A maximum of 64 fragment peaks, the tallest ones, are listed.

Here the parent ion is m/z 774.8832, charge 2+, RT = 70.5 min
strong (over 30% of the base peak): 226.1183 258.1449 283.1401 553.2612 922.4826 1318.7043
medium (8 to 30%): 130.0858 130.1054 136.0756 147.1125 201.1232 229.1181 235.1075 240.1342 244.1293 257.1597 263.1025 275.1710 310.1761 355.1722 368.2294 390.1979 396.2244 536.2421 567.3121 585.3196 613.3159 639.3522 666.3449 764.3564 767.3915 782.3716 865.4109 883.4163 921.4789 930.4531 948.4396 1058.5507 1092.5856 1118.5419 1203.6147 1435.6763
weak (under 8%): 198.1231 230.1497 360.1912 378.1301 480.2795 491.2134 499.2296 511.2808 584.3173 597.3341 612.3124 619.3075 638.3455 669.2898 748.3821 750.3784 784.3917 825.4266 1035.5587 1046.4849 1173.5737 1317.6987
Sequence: unknown

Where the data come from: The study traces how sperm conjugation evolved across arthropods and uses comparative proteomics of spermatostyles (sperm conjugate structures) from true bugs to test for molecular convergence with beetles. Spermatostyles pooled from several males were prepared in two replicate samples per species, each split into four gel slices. Sample details: organism: Cuerna striata; material: spermatostyles (pooled from several males); extract: SDS-PAGE gel slice, in-gel tryptic digest; fraction: gel slice 3. Proteins were subjected to digestion with trypsin. Spectra from Orbitrap Fusion Lumos.